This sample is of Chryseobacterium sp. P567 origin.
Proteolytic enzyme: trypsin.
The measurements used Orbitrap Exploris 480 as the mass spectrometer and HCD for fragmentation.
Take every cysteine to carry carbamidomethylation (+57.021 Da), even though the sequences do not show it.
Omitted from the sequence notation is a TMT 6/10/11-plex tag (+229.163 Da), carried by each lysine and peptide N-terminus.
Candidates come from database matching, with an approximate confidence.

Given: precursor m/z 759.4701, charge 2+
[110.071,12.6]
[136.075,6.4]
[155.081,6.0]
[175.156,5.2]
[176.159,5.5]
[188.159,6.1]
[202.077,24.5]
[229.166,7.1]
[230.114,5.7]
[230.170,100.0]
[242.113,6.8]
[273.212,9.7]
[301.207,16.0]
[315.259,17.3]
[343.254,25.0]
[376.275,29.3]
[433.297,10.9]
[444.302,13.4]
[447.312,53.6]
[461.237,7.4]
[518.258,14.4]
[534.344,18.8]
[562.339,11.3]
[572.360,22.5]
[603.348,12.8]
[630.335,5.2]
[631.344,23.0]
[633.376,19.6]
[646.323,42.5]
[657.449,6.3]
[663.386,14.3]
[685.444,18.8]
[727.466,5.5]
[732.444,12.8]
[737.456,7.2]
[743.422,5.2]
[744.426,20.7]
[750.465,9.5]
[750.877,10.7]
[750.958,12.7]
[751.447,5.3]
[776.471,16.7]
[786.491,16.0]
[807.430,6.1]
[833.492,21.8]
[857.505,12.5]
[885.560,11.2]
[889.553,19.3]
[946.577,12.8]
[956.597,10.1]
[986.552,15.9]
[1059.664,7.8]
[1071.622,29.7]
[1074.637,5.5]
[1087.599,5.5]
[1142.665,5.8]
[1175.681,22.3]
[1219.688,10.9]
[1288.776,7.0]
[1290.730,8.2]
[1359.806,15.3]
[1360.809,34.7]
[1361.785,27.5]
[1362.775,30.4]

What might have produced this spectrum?
LTQLTVADAK - 0.99

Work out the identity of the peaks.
[(230.170, "cleaved tag"), (315.259, "a1"), (343.254, "b1"), (376.275, "y1"), (444.302, "b2"), (447.312, "y2"), (562.339, "y3"), (572.360, "b3"), (633.376, "y4"), (657.449, "a4"), (685.444, "b4"), (732.444, "y5"), (750.465, "parent-H2O++"), (750.958, "parent-NH3++"), (786.491, "b5"), (833.492, "y6"), (885.560, "b6"), (946.577, "y7"), (956.597, "b7"), (1071.622, "b8"), (1074.637, "y8"), (1142.665, "b9"), (1175.681, "y9")]